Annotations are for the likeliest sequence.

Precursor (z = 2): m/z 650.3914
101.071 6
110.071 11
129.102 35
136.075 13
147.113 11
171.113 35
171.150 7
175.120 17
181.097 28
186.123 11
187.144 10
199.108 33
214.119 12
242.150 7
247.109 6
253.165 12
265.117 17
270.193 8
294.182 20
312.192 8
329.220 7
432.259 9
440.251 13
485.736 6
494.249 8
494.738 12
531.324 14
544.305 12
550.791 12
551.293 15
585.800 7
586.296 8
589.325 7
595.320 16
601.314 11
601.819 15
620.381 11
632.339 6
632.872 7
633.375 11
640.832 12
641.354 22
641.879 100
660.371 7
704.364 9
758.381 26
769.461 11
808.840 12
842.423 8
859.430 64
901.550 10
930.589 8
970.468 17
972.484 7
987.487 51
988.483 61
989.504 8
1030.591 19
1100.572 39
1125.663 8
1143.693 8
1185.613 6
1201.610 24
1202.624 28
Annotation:
* 175.120 = y1 +R
* 432.259 = y4 +LSG
* 531.324 = y5 +V
* 660.371 = y6 +E
* 901.550 = y8 +LK
* 1030.591 = y9 +E
* 270.193 = b2 +LR
* 769.461 = b6
* 1125.663 = b10
* 253.165 = b2-NH3
* 641.879 = p-NH3++
Peptide: LRELKEVLSGR [0.99]
Molecular formula: C56H102N18O17
Monoisotopic mass: 1298.7670 Da
Precursor error: +0.9 ppm
Intensity explained: 20%
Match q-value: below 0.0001
Source protein: Pyridoxal phosphate homeostasis protein (Amuc_1763, B2UMM5)
Neutral mass: 1298.768 Da
Order not shown by the fragments: L1-R2, L4-K5, L8-G10

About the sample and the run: Material from Akkermansia muciniphila ATCC BAA-835 was analysed. The sample: strain: MucT (ATCC BAA-835); material: cells; medium: basal medium; treatment: vehicle control; time: 12 h. Proteins were proteolysed with trypsin. The fragmentation method was HCD, and the measurements were made on Orbitrap Exploris 480.